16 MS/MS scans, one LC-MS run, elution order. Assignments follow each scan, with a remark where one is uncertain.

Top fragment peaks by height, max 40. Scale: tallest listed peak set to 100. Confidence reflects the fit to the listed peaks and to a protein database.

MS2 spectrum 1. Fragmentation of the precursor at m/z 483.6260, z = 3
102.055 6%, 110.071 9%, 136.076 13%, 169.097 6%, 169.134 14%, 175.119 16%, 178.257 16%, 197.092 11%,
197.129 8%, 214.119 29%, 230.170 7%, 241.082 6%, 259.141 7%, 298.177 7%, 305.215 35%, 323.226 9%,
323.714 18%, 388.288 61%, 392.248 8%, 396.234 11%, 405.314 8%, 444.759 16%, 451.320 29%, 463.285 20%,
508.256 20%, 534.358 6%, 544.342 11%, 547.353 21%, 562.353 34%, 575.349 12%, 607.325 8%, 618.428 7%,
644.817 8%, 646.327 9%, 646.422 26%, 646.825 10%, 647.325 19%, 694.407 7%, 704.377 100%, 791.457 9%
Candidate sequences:
- VNK(+304.21)VPVTMTR: 99%
Molecular formula: C57[13C]7H114N16[15N]2O17S
Precursor mass error: +3.9 ppm
Matched intensity: 42%
Residues whose order the peaks leave open: V1-N2, T7-T9
Fragment assignments:
175.119	y1
197.092	b2-NH3
214.119	b2
259.141	y2-NH3
298.177	internal PVT
305.215	cleaved tag
323.714	b3++
508.256	y4
607.325	y5
618.428	a3
646.422	b3
704.377	y6

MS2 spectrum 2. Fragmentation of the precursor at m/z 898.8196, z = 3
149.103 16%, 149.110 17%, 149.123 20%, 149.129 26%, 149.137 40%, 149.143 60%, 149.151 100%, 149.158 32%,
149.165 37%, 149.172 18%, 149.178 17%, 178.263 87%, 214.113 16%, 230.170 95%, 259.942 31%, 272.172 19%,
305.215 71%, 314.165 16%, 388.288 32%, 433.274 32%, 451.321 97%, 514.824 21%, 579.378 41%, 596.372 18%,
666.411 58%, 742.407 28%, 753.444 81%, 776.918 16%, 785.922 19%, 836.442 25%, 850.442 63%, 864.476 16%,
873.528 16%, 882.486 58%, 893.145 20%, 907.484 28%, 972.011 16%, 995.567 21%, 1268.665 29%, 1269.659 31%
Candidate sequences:
- (+304.21)-QK(+304.21)YE(-18.01)ESQSELESSQK(+304.21): 30%
- (+304.21)-QK(+304.21)YEE(-18.01)SQSELESSQK(+304.21): 30%
- (+304.21)-QK(+304.21)YEES(-18.01)QSELESSQK(+304.21): 20%
Fragment assignments for the first candidate:
305.215	cleaved tag
433.274	b1
451.321	y1
514.824	b3++
579.378	y2
666.411	y3
742.407	b7++
753.444	y4
776.918	b8-H2O++
785.922	b8++
836.442	internal K(+304.21)YE(-18.01)E
850.442	b9++
864.476	y5-H2O
882.486	y5
893.145	p-NH3+++
995.567	y6

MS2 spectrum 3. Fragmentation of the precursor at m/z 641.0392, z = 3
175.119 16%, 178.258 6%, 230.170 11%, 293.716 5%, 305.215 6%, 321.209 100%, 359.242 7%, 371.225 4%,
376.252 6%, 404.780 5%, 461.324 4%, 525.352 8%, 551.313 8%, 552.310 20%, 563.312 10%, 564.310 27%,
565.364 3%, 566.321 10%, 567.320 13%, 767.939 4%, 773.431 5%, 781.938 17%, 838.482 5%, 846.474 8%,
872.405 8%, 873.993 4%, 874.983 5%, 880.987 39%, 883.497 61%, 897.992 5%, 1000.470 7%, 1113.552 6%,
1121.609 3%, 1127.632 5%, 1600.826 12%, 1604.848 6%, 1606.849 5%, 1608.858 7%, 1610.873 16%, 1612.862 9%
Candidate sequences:
- (+304.21)-AK(+304.21)LQTEN(-17.03)GELAR: 70%
Fragment assignments:
175.119	y1
305.215	cleaved tag
359.242	y3
376.252	b1
404.780	b2++
461.324	b3++
525.352	b4++
773.431	y11++
781.938	b9++
838.482	b10++
872.405	y8
873.993	b11++
1000.470	y9
1113.552	y10

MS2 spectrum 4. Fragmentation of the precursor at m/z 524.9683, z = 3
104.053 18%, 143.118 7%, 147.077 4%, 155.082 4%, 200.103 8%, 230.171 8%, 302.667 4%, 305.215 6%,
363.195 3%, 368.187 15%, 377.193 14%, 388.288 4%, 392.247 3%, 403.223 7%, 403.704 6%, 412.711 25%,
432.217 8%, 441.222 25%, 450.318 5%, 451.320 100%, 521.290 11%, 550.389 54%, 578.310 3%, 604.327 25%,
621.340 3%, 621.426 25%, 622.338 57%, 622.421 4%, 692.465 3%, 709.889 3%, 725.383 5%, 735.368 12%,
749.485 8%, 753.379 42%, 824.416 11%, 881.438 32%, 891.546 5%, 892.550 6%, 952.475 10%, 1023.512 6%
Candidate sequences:
- (+304.21)-SETMAGAAVK(+304.21): 99%
Molecular formula: C55[13C]14H119N13[15N]4O21S
Precursor mass error: -0.5 ppm
Matched intensity: 73%
Residues whose order the peaks leave open: none
Fragment assignments:
104.053	immonium M
200.103	internal AGA
305.215	cleaved tag
392.247	b1
451.320	y1
521.290	b2
550.389	y2
604.327	b3-H2O
621.426	y3
622.338	b3
692.465	y4
725.383	a4
735.368	b4-H2O
749.485	y5
753.379	b4
824.416	b5
881.438	b6
952.475	b7
1023.512	b8

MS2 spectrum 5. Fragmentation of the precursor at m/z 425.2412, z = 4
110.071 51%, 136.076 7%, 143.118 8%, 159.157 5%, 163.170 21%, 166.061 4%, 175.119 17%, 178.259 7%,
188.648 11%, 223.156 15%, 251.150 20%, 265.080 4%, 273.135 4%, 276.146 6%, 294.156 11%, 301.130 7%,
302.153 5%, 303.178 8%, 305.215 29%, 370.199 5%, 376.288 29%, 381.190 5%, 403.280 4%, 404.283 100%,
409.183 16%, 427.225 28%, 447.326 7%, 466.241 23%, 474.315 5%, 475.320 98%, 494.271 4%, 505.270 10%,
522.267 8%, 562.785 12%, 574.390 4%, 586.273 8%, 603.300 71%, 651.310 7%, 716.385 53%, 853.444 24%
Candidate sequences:
- (+304.21)-VAVN(+0.98)GVHLHYQR: 98%
Molecular formula: C70[13C]7H121N21[15N]2O20
Precursor mass error: +1.4 ppm
Matched intensity: 86%
Residues whose order the peaks leave open: G5-V6
Fragment assignments:
110.071	immonium H
136.076	immonium Y
175.119	y1
223.156	internal HL-CO
251.150	internal HL
273.135	internal HY-CO
294.156	internal GVH
301.130	internal HY
302.153	y4++
303.178	y2
305.215	cleaved tag
376.288	a1
404.283	b1
409.183	internal N(+0.98)GVH
427.225	y6++
447.326	a2
466.241	y3
475.320	b2
505.270	y8++
562.785	y9++
574.390	b3
586.273	y4-NH3
603.300	y4
716.385	y5
853.444	y6

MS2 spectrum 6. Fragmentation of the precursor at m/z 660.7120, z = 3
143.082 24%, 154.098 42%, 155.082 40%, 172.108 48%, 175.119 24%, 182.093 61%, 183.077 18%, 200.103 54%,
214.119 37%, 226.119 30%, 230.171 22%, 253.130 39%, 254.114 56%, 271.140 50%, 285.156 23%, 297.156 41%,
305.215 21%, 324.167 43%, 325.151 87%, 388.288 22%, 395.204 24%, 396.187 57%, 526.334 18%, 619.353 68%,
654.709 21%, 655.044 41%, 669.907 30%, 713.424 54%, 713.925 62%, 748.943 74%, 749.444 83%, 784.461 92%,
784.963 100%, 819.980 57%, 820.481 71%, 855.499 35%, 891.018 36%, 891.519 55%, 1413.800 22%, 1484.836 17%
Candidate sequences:
- QAAAAAASTSVK(+304.21)PIFSR: 99%
Molecular formula: C81[13C]7H147N23[15N]2O26
Precursor mass error: +0.9 ppm
Matched intensity: 87%
Residues whose order the peaks leave open: Q1-A2, T9-V11, P13-S16
Fragment assignments:
143.082	internal AA
172.108	a2
175.119	y1
182.093	b2-H2O
183.077	b2-NH3
200.103	b2
214.119	internal AAA
253.130	b3-H2O
254.114	b3-NH3
271.140	b3
285.156	internal AAAA
305.215	cleaved tag
324.167	b4-H2O
325.151	b4-NH3
395.204	b5-H2O
396.187	b5-NH3
526.334	y6++
619.353	y5
654.709	p-H2O+++
655.044	p-H2O+++ isotope
669.907	y9++
713.424	y10++
713.925	y10++ isotope
748.943	y11++
749.444	y11++ isotope
784.461	y12++
784.963	y12++ isotope
819.980	y13++
820.481	y13++ isotope
855.499	y14++
891.018	y15++
891.519	y15++ isotope

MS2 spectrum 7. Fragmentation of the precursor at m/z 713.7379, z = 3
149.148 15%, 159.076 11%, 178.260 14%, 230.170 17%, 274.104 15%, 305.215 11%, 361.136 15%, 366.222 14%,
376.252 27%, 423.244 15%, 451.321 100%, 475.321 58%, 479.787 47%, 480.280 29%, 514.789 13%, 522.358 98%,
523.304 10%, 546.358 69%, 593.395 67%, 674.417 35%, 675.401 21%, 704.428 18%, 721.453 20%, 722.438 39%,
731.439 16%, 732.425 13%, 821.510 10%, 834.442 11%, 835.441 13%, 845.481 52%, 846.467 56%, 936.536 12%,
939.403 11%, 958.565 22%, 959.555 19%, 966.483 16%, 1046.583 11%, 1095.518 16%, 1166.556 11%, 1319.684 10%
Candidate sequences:
- (+304.21)-AVAQGNLSSADVQ(+0.98)AAK(+304.21): 95%
Molecular formula: C79[13C]14H157N21[15N]4O31
Precursor mass error: +4.2 ppm
Matched intensity: 63%
Residues whose order the peaks leave open: S8-A10
Fragment assignments:
159.076	internal SA
274.104	internal SAD
305.215	cleaved tag
361.136	internal SSAD
376.252	b1
451.321	y1
475.321	b2
522.358	y2
546.358	b3
593.395	y3
674.417	b4
704.428	y4-H2O
722.438	y4
731.439	b5
821.510	y5
845.481	b6
936.536	y6
958.565	b7

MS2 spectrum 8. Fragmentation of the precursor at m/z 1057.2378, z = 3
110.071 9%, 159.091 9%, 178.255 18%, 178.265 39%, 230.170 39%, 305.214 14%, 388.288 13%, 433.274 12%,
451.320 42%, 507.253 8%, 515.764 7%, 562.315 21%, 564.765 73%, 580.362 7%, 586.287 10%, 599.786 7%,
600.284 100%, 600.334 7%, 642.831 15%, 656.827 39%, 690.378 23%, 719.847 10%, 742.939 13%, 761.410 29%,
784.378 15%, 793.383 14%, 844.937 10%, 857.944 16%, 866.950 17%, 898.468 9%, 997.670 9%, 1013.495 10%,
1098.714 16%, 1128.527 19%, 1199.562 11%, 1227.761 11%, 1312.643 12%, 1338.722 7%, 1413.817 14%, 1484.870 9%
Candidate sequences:
- (+304.21)-QEQAHDDAIWSVAWETNK(+304.21)K(+304.21) via the M+1 peak: 99%
Molecular formula: C123[13C]21H221N31[15N]6O42
Matched intensity: 69%
Residues whose order the peaks leave open: W10-S11, A13-W14, N17-K18
Fragment assignments:
110.071	immonium H
159.091	immonium W
305.214	cleaved tag
433.274	b1
451.320	y1
507.253	b6++
562.315	b2
564.765	b7++
600.284	b8++
656.827	b9++
690.378	b3
742.939	y7++
761.410	b4
784.378	b11-H2O++
793.383	b11++
898.468	b5
997.670	y3
1013.495	b6
1098.714	y4
1128.527	b7
1199.562	b8
1227.761	y5
1312.643	b9
1484.870	y7

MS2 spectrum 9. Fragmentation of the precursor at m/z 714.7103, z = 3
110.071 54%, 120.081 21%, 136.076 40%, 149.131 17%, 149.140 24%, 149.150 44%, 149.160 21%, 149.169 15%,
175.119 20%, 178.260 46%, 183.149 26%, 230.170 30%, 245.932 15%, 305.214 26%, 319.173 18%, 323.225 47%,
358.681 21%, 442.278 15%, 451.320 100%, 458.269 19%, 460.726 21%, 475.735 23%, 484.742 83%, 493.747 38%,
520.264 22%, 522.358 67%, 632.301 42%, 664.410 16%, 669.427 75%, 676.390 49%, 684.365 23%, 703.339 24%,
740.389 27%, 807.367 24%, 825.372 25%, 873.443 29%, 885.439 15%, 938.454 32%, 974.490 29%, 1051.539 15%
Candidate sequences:
- (+304.21)-H(+15.99)PESNTAGMDIFAK(+304.21): 55%
- (+304.21)-HP(+15.99)ESNTAGMDIFAK(+304.21): 20%
Fragment assignments for the first candidate:
110.071	immonium H
120.081	immonium F
305.214	cleaved tag
451.320	y1
458.269	b1
484.742	b6-H2O++
493.747	b6++
520.264	b7-H2O++
522.358	y2
669.427	y3
684.365	b3
885.439	b5

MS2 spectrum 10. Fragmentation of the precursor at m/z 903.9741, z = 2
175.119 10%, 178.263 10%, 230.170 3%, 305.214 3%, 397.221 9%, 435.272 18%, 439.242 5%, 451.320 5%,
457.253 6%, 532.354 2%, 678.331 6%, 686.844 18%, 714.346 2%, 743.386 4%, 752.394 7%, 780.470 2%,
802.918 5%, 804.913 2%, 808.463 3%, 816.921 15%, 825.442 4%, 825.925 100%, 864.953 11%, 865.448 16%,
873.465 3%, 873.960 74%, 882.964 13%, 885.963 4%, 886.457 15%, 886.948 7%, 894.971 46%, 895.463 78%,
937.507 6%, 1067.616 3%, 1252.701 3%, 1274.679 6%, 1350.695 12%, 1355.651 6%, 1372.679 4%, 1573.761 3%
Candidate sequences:
- (+304.21)-ARFEELNADLFR with a sodium ion in place of a proton (+21.982 Da) (unlocalised): 40%
Fragment assignments:
175.119	y1
305.214	cleaved tag
435.272	y3
532.354	b2
678.331	b9-NH3++
686.844	b9++
743.386	b10++
780.470	a4
808.463	b4
816.921	b11++
894.971	p-H2O++
895.463	p-NH3++
1355.651	b9-NH3
1372.679	b9

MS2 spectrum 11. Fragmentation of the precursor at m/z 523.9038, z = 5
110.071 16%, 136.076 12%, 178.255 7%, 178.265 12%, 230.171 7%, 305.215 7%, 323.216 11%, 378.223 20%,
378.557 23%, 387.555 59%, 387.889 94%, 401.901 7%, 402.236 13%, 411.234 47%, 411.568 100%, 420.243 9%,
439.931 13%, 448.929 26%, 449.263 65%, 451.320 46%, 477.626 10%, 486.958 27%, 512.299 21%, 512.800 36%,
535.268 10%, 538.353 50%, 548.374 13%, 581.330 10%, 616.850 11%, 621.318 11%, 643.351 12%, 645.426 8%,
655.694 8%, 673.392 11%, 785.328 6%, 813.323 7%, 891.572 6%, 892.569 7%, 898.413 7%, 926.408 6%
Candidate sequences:
- (+304.21)-DN(+0.98)GK(+304.21)HALIIYDDLSK(+304.21): 99%
Molecular formula: C99[13C]21H194N22[15N]6O35
Precursor mass error: +1.5 ppm
Matched intensity: 59%
Residues whose order the peaks leave open: G3-K4, I9-D12
Fragment assignments:
110.071	immonium H
136.076	immonium Y
305.215	cleaved tag
387.889	b5+++
411.568	b6+++
420.243	b1
449.263	b7+++
451.320	y1
486.958	b8+++
512.800	b4++
535.268	b2
538.353	y2
581.330	b5++
616.850	b6++
655.694	b12+++
673.392	b7++

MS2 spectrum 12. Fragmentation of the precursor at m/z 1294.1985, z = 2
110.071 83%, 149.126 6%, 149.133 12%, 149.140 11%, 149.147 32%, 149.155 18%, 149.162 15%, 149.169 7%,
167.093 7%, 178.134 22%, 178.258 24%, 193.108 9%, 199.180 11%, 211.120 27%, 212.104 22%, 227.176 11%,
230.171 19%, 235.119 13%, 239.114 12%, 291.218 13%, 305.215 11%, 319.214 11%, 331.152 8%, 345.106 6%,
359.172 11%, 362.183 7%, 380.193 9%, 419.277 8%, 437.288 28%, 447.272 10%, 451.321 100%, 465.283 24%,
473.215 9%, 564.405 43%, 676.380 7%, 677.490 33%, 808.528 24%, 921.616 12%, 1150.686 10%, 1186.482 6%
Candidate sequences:
- IITHPNFNGNTLDNDIMLIK(+304.21): 90%
Molecular formula: C109[13C]7H188N28[15N]2O34S
Precursor mass error: +0.9 ppm
Matched intensity: 67%
Residues whose order the peaks leave open: T3-H4, P5-N6, F7-D13, N14-D15
Fragment assignments:
110.071	immonium H
199.180	a2
211.120	internal TH-CO
212.104	internal PN
227.176	b2
235.119	internal HP
239.114	internal TH
305.215	cleaved tag
345.106	internal DND
359.172	internal PNF
437.288	a4
447.272	b4-H2O
451.321	y1
465.283	b4
473.215	internal PNFN
564.405	y2
676.380	b6
677.490	y3
808.528	y4
921.616	y5
1150.686	y7

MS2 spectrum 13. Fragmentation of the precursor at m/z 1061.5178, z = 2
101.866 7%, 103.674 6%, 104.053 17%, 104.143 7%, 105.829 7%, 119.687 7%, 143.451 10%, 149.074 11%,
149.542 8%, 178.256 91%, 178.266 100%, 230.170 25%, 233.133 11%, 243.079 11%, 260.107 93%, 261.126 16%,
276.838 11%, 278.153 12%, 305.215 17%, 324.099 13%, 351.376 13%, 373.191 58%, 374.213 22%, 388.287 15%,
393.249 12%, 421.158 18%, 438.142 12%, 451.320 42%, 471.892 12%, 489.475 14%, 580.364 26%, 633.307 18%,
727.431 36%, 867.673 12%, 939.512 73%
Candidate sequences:
- MQLIM(+15.99)LC(+57.02)YNPDFEK(+304.21): 99%
Molecular formula: C88[13C]7H149N19[15N]2O27S3
Precursor mass error: -2.8 ppm
Matched intensity: 56%
Residues whose order the peaks leave open: M1-Q2, I4-M5, L6-N9, P10-D11
Fragment assignments:
104.053	immonium M
233.133	internal IM(+15.99)-CO
243.079	b2-NH3
260.107	b2
261.126	internal IM(+15.99)
305.215	cleaved tag
324.099	internal C(+57.02)Y
373.191	b3
374.213	internal LIM(+15.99)
421.158	internal M(+15.99)LC(+57.02)
438.142	internal C(+57.02)YN
451.320	y1
580.364	y2
633.307	b5
727.431	y3
939.512	y5

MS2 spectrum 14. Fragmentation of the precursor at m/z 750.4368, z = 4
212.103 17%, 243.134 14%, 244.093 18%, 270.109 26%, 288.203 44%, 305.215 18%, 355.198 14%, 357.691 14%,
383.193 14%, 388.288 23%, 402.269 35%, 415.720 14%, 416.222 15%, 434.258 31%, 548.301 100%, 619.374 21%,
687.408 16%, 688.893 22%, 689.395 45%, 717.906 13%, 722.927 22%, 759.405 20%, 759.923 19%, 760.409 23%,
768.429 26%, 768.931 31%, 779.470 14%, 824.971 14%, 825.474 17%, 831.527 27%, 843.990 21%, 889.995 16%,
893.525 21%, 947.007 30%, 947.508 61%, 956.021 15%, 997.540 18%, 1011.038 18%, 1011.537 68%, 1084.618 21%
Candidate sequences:
- AK(+304.21)DIVPGDIVEIAVGDK(+304.21)VPADIR: 90%
Molecular formula: C122[13C]14H230N30[15N]4O40
Precursor mass error: -6.0 ppm
Matched intensity: 26%
Residues whose order the peaks leave open: A1-D3, I4-V5, P6-I9, V14-D21, I22-R23
Fragment assignments:
270.109	internal PGD
288.203	y2
305.215	cleaved tag
383.193	internal PGDI
619.374	b3
687.408	y10++
722.927	y11++
779.470	y12++
831.527	b5
843.990	y13++
893.525	y14++
1084.618	y18++

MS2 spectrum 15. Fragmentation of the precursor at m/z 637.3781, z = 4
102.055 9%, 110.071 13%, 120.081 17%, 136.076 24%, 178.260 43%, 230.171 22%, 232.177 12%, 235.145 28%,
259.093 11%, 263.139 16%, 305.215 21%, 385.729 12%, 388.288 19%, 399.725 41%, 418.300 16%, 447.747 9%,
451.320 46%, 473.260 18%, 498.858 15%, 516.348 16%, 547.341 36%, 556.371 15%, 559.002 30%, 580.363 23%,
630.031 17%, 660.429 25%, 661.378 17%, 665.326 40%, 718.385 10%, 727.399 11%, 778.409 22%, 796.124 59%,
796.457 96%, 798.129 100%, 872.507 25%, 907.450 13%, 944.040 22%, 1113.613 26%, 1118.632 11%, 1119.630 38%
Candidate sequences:
- (+304.21)-LEIPDLELADDLK(+304.21)K(+304.21) plus a sodium ion in place of a proton (+21.982 Da), site not determined: 90%
Fragment assignments:
102.055	immonium E
305.215	cleaved tag
418.300	b1
451.320	y1
498.858	y3++
547.341	b2
556.371	y4++
559.002	y9+++
660.429	b3
872.507	b5
944.040	y11++

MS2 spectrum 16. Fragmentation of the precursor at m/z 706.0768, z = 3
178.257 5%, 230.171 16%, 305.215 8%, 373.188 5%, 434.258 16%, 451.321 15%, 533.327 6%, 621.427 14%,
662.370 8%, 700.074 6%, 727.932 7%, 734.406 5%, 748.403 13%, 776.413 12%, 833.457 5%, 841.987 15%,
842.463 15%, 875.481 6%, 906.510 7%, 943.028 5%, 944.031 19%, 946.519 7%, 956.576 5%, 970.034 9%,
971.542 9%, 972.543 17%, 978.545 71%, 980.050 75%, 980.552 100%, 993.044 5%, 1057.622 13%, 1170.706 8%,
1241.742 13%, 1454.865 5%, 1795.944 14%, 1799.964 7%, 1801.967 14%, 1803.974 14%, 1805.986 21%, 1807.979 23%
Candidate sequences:
- (+304.21)-EVENVAITALEGLK(+304.21) with a sodium ion in place of a proton (+21.982 Da); the site is not settled: 90%
Fragment assignments:
305.215	cleaved tag
434.258	b1
451.321	y1
533.327	b2
621.427	y3
662.370	b3
700.074	p-H2O+++
727.932	y11++
776.413	b4
841.987	y13++
875.481	b5
946.519	b6
956.576	y6
1057.622	y7
1170.706	y8
1241.742	y9
1454.865	y11

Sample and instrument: The sample was taken from Mus musculus. enzyme=trypsin. Acquisition: HCD on Orbitrap Fusion Lumos.